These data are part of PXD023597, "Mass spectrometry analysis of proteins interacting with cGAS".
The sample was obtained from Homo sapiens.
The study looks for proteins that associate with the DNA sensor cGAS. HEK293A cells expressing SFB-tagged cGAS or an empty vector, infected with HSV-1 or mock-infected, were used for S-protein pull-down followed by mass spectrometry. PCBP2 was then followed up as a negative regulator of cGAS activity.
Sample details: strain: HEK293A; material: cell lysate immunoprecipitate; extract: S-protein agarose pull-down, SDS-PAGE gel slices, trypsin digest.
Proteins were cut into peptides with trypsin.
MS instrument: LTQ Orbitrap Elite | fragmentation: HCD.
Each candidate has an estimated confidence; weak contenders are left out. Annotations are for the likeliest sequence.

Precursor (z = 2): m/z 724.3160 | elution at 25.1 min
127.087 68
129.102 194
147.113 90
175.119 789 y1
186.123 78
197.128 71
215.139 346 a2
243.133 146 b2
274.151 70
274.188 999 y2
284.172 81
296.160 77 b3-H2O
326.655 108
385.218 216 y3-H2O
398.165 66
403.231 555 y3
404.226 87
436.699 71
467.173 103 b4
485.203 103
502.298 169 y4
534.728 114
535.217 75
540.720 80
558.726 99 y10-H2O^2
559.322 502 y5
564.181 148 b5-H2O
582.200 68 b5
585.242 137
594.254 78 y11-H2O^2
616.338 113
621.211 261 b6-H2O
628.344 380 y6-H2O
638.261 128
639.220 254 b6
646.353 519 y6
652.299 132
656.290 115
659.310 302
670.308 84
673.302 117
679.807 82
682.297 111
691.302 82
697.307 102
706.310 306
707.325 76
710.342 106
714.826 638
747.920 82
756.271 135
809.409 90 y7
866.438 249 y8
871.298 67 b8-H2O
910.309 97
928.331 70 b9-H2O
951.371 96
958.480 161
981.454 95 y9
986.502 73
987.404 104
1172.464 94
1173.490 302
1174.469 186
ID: ELAEDGYSGVEVR plus an aluminium ion in place of three protons (+23.958 Da), site not determined
Chance of being right: 90%
Close rivals: none
Source protein: Small ribosomal subunit protein uS3 (RPS3, P23396)
Residues: 28-40
Species: Homo sapiens
Neutral mass: 1446.617 Da